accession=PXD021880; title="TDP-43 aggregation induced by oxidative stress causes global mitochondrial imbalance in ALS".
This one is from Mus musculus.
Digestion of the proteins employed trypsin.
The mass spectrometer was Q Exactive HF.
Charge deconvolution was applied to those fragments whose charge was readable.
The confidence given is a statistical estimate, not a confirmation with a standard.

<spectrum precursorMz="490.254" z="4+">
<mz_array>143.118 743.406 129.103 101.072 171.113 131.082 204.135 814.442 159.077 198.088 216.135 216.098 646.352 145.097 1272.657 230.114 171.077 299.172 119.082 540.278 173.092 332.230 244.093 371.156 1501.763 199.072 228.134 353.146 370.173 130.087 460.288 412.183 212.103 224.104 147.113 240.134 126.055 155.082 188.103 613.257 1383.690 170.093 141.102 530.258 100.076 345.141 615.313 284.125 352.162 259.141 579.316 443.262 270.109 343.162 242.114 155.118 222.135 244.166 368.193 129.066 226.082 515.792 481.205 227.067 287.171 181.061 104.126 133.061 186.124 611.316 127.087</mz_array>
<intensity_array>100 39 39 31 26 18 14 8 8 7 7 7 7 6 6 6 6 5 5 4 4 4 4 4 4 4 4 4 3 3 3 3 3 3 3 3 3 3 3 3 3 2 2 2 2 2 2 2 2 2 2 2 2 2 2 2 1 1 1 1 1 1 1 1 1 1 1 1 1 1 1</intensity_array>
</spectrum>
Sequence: AVQSATQDQSKAPGEQKGK
ID confidence: 0.99
Alternatives: none
PTMs: none | Molecular formula: C80H136N26O31 | Intensity explained: 85% | Cleavages seen: 12 of 18 | Source protein: RNA binding motif protein 28 (Rbm28, Q8R2W6) | Protein positions: 363-381 | Species: Mus musculus | Stretches of unproven order: A1-V2, S4-A5, T6-Q7, Q9-K11, G14-E15
What each peak is: immonium Q (101.07), int PG-CO (127.09), y1-H2O (129.10), y1-NH3 (130.09), int SA-CO (131.08), a2 (143.12), int AT-CO (145.10), y1 (147.11), int PG (155.08), int SA (159.08), b2 (171.11), int AT (173.09), y2-H2O (186.12), int QS-CO (188.10), int QS-H2O (198.09), y2 (204.14), int TQ-H2O (212.10), int QS (216.10), int SK (216.14), y4-NH3²⁺ (222.14), int VQ (228.13), int TQ (230.11), int QD (244.09), int PGE (284.13), int SKA (287.17), b3 (299.17), y3 (332.23), int TQD (345.14), b4-H2O (368.19), int PGEQ (412.18), y4-NH3 (443.26), y4 (460.29), b6-H2O (540.28), y11²⁺ (579.32), y6 (646.35), y7 (743.41), y8 (814.44), y12 (1272.66), y13-NH3 (1383.69), y14 (1501.76)